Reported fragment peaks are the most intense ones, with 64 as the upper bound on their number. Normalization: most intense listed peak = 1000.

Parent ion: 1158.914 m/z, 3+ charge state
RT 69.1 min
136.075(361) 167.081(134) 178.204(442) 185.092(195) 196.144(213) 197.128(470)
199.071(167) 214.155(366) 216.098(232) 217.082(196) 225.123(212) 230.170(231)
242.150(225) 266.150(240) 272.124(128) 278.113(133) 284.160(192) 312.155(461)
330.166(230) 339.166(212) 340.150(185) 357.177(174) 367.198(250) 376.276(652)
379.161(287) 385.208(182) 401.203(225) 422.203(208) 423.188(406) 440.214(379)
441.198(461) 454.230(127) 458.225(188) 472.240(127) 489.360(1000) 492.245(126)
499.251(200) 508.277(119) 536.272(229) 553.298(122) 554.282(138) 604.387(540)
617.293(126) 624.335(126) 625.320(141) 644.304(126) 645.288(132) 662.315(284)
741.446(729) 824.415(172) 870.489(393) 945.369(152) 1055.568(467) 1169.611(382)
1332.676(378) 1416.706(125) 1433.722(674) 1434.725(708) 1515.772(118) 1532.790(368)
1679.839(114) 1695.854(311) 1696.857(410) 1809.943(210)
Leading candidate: QIDTLAAEYPSVTNYLYVTYNGQEHDIK[+229.1629], 0.99
PTMs: a TMT 6/10/11-plex tag on K28
Elemental formula: C154[13C]4H237N36[15N]O51
Intensity explained: 81%
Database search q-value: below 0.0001
Matched peaks: 136.075 = imm Y, 167.081 = int PS-H2O, 185.092 = int PS, 199.071 = int DT-H2O, 214.155 = a2, 216.098 = int TN, 217.082 = int DT, 225.123 = b2-NH3, 230.170 = intact tag, 242.150 = b2, 266.150 = int PSV-H2O, 272.124 = int AAE, 278.113 = int NY, 284.160 = int PSV, 312.155 = int IDT-H2O, 330.166 = int IDT, 339.166 = b3-H2O, 340.150 = b3-NH3, 357.177 = b3, 376.276 = y1, 379.161 = int TNY, 385.208 = int LAAE, 401.203 = int DTLA, 440.214 = b4-H2O, 441.198 = b4-NH3, 458.225 = b4, 489.360 = y2, 492.245 = int TNYL, 499.251 = int PSVTN, 553.298 = b5-H2O, 554.282 = b5-NH3, 604.387 = y3, 624.335 = b6-H2O, 625.320 = b6-NH3, 662.315 = int PSVTNY, 741.446 = y4, 824.415 = b8-H2O, 870.489 = y5, 1055.568 = y7, 1169.611 = y8, 1332.676 = y9, 1416.706 = y10-NH3, 1433.722 = y10, 1434.725 = y10+i, 1515.772 = y11-NH3, 1532.790 = y11, 1695.854 = y12, 1696.857 = y12+i

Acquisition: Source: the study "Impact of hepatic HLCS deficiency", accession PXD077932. The sample originates from Mus musculus. Conditions of this sample: run type: fraction series; material: liver; genotype: Hlcs floxed; time: 24 h fasted; tmt mix: eGFP-injected control and iCre-injected Hlcs liver knockout; fraction: 13. The proteins had been digested by trypsin. For these measurements the instrument was Orbitrap Fusion Lumos and fragmentation was done by HCD.